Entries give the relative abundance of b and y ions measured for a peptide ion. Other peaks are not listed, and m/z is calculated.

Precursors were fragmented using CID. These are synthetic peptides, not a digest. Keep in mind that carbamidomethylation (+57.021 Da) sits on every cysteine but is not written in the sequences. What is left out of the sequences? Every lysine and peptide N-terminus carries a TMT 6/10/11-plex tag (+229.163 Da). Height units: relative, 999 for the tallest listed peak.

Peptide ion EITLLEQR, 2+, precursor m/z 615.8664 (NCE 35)
```text
[175.119,50] y1
[303.178,599] y2
[359.213,380] b1
[380.222,60] y6(2+)
[432.220,80] y3
[472.297,270] b2
[545.304,110] y4
[573.345,250] b3
[658.388,190] y5
[686.429,529] b4
[759.436,330] y6
[799.513,669] b5
[872.520,440] y7
[928.555,999] b6
[1056.614,240] b7
```

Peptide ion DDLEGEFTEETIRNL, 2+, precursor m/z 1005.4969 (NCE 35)
```text
[345.197,194] b1
[402.246,42] y3
[460.224,958] b2
[515.330,69] y4
[573.308,208] b3
[616.378,305] y5
[702.351,708] b4
[745.420,402] y6
[759.372,153] b5
[775.888,28] y13(2+)
[833.402,14] y14(2+)
[874.463,236] y7
[882.928,638] b13(2+)
[888.415,638] b6
[939.950,999] b14(2+)
[975.511,305] y8
[1035.483,278] b7
[1122.579,472] y9
[1136.531,139] b8
[1251.622,111] y10
[1265.573,361] b9
[1308.643,833] y11
[1394.616,319] b10
[1437.686,305] y12
[1495.664,69] b11
[1550.770,666] y13
[1608.748,42] b12
[1665.797,291] y14
```

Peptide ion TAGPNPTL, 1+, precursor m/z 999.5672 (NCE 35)
```text
[330.202,70] y3
[331.218,90] b1
[402.255,220] b2
[459.276,200] b3
[541.298,60] y5
[556.329,20] b4
[598.320,60] y6
[669.357,170] y7
[670.372,999] b5
[767.425,80] b6
[868.473,450] b7
```

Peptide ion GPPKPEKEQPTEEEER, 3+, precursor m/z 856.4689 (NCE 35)
```text
[287.192,50] b1
[304.162,160] y2
[384.244,10] b2
[419.781,70] b4(2+)
[433.204,90] y3
[532.829,120] b6(2+)
[562.247,120] y4
[691.289,30] y5
[711.458,100] b7(2+)
[752.378,170] y10(2+)
[775.979,270] b8(2+)
[792.337,170] y6
[816.899,30] y11(2+)
[838.555,340] b4
[840.008,270] b9(2+)
[865.426,100] y12(2+)
[889.390,210] y7
[939.059,50] b11(2+)
[1003.580,270] b12(2+)
[1017.448,100] y8
[1044.055,20] y13(2+)
[1064.651,120] b6
[1068.101,150] b13(2+)
[1092.581,90] y14(2+)
[1132.623,999] b14(2+)
[1141.107,440] y15(2+)
[1146.491,40] y9
[1197.144,430] b15(2+)
[1503.749,50] y10
[1550.951,10] b8
[1679.010,20] b9
[1729.844,50] y12
```

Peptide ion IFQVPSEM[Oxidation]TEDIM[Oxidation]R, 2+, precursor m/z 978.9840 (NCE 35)
```text
[435.238,166] y3
[618.381,666] b3
[717.450,999] b4
[1177.612,166] b8
[1240.518,666] y10
[1522.730,333] b11
[1614.714,166] y13
```

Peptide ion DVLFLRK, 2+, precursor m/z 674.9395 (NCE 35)
```text
[345.197,50] b1
[376.276,120] y1
[444.266,50] b2
[487.305,30] b6(2+)
[502.845,999] y6(2+)
[532.377,20] y2
[557.350,50] b3
[645.461,40] y3
[704.418,20] b4
[792.529,30] y4
[817.502,30] b5
[905.613,40] y5
[973.603,90] b6
[1004.682,80] y6
```

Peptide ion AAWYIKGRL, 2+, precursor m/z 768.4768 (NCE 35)
```text
[301.207,230] b1
[345.224,60] y3
[372.244,290] b2
[489.819,20] y6(2+)
[558.324,270] b3
[582.858,40] y7(2+)
[596.368,120] b6(2+)
[618.377,100] y8(2+)
[624.879,70] b7(2+)
[702.482,999] y4
[721.387,230] b4
[815.566,180] y5
[834.471,120] b5
[978.630,380] y6
[1164.709,340] y7
[1191.729,80] b6
[1235.746,350] y8
[1248.750,50] b7
```

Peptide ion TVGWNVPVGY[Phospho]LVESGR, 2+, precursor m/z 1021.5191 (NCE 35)
```text
[319.172,60] y3
[331.218,70] b1
[430.286,370] b2
[448.215,80] y4
[487.308,180] b3
[547.283,60] y5
[578.774,40] y10(2+)
[660.367,80] y6
[673.387,170] b4
[685.329,30] y12(2+)
[787.430,569] b5
[806.880,80] y14(2+)
[856.414,40] y15(2+)
[886.498,959] b6
[903.397,50] y7
[960.419,280] y8
[983.551,130] b7
[1059.487,80] y9
[1082.620,170] b8
[1139.641,140] b9
[1156.540,999] y10
[1255.608,240] y11
[1369.651,160] y12
[1382.671,50] b10
[1495.755,50] b11
[1555.730,70] y13
[1594.823,100] b12
[1612.752,380] y14
[1711.820,40] y15
[1723.866,50] b13
[1867.919,40] b15
```